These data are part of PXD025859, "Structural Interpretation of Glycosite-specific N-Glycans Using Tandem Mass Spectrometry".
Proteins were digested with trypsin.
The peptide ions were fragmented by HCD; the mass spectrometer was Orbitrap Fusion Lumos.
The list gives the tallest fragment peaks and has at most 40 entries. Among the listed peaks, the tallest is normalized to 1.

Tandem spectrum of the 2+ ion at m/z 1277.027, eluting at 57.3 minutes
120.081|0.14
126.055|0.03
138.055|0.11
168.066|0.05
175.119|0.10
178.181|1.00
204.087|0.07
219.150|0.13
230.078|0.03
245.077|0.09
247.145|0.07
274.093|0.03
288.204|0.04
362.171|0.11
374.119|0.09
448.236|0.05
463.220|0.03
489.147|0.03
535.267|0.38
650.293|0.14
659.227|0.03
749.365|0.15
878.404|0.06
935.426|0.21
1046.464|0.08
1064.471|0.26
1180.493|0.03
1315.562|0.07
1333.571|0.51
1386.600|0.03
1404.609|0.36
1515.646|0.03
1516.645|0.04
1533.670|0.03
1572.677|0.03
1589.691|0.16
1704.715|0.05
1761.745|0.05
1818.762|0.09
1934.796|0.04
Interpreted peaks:
| m/z | ion |
|---|---|
| 175.119 | y_1 |
| 288.204 | y_2 |
| 448.236 | y_3 |
| 535.267 | y_4 |
| 650.293 | y_5 |
| 749.365 | y_6 |
| 878.404 | y_7 |
| 935.426 | y_8 |
| 1064.471 | y_9 |
| 1333.571 | y_12 |
| 1404.609 | y_13 |
| 1589.691 | y_15 |
| 1704.715 | y_16 |
| 1761.745 | y_17 |
| 1818.762 | y_18 |
| 247.145 | b_2 |
| 362.171 | b_3 |
| 1046.464 | y_9-H2O |
| 1315.562 | y_12-H2O |
| 1386.600 | y_13-H2O |
| 1515.646 | y_14-NH3 |
| 1572.677 | y_15-NH3 |
| 219.150 | a_2 |
| 230.078 | int. DGG |
| 245.077 | int. DE |
| 374.119 | int. DEE |
| 489.147 | int. DEED |
| 120.081 | immonium F |
| 1516.645 | y_14-NH3 isotope |
Candidates:
1. FVDEEDGGDGQAGPDEGEVDSC(cam)LR	99%
Mods: carbamidomethylation on C22; Precursor neutral mass: 2552.039 Da; Order not shown by the fragments: F1-V2, E4-D6, G10-Q11, G13-D15